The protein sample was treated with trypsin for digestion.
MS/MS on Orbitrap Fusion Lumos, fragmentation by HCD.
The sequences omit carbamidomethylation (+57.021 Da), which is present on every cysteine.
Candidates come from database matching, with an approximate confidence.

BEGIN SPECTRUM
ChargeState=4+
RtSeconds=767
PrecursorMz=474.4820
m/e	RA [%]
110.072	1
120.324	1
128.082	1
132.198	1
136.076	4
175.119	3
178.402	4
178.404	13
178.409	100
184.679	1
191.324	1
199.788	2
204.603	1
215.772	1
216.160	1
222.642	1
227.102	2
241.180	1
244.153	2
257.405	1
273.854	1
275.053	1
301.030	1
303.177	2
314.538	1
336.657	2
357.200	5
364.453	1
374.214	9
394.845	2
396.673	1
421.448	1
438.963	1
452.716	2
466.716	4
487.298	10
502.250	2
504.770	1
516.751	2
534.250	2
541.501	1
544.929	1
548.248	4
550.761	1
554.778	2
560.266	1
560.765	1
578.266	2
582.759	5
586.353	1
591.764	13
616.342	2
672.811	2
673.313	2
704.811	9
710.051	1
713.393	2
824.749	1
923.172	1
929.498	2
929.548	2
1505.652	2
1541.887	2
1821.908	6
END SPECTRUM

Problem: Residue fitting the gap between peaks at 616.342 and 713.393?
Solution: The gap amounts to 97.051; the matching residue is proline (P) at residue mass 97.053.

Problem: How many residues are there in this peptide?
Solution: Residues: 15.

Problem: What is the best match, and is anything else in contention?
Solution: RRDEDM[Oxidation]LYSPELAQR
Confidence in the match: 99%
Not ruled out: none found

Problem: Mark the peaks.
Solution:
  175.119 y1 +R
  303.177 y2 +Q
  374.214 y3 +A
  487.298 y4 +L
  244.153 y4^2+
  616.342 y5 +E
  713.393 y6 +P
  357.200 y6^2+
  336.657 b5^2+
  466.716 b7^2+ +M[Oxidation]L
  548.248 b8^2+ +Y
  591.764 b9^2+ +S
  394.845 b9^3+
  704.811 b11^2+ +PE
  582.759 b9-H2O^2+
  136.076 imm Y

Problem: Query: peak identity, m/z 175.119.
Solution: The peak at m/z 175.119 belongs to y1, i.e. the last residue (R), charge 1+.

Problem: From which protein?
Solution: WW domain-binding protein 11 (WBP11, Q9Y2W2), residues 229 to 243.

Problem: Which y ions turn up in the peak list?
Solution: y1, y2, y3, y4, y5 and y6.

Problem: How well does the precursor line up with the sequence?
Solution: The calculated value is m/z 474.4824, and the resulting error is -0.7 ppm.